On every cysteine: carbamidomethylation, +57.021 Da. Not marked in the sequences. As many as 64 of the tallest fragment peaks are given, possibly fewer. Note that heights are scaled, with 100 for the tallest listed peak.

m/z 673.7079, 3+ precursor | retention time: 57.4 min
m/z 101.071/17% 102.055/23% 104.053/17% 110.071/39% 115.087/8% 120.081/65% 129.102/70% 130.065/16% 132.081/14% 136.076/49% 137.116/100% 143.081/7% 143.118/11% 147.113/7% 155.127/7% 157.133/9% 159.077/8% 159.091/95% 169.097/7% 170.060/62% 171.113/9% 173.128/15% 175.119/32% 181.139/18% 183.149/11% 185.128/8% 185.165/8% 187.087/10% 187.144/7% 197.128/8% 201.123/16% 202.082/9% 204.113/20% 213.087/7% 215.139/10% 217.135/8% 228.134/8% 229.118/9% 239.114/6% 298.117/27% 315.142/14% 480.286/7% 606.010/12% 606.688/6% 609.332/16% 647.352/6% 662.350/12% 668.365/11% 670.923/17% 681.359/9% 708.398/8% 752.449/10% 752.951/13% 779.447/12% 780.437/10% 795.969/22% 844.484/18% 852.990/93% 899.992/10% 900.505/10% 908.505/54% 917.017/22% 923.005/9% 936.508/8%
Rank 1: WQNSYSIKVVLQELRR, probability 0.90
Mods: none | Chemical formula: C91H147N27O25 | Measured neutral mass: 2018.102 Da | Residues whose order the peaks leave open: S6-R15
Ions assigned:
m/z 101.071/17%[immonium Q] 102.055/23%[immonium E] 104.053/17%[none] 110.071/39%[none] 115.087/8%[none] 120.081/65%[none] 129.102/70%[none] 130.065/16%[none] 132.081/14%[none] 136.076/49%[immonium Y] 137.116/100%[none] 143.081/7%[none] 143.118/11%[none] 147.113/7%[none] 155.127/7%[none] 157.133/9%[none] 159.077/8%[none] 159.091/95%[immonium W] 169.097/7%[none] 170.060/62%[none] 171.113/9%[none] 173.128/15%[none] 175.119/32%[y1] 181.139/18%[none] 183.149/11%[none] 185.128/8%[none] 185.165/8%[none] 187.087/10%[none] 187.144/7%[none] 197.128/8%[none] 201.123/16%[none] 202.082/9%[none] 204.113/20%[none] 213.087/7%[none] 215.139/10%[none] 217.135/8%[none] 228.134/8%[none] 229.118/9%[none] 239.114/6%[none] 298.117/27%[b2-NH3] 315.142/14%[b2] 480.286/7%[none] 606.010/12%[none] 606.688/6%[none] 609.332/16%[none] 647.352/6%[none] 662.350/12%[none] 668.365/11%[none] 670.923/17%[y11++] 681.359/9%[none] 708.398/8%[none] 752.449/10%[y12++] 752.951/13%[y12++ iso1] 779.447/12%[none] 780.437/10%[none] 795.969/22%[y13++] 844.484/18%[y14-NH3++] 852.990/93%[y14++] 899.992/10%[none] 900.505/10%[none] 908.505/54%[y15-NH3++] 917.017/22%[y15++] 923.005/9%[b15++] 936.508/8%[none]

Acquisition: Derived from Homo sapiens. Conditions of this sample: material: cell lysate; method: SILAC, Q Exactive; silac pair: MCF-10A vs MCF-7. The protease used was trypsin. Fragmentation = HCD.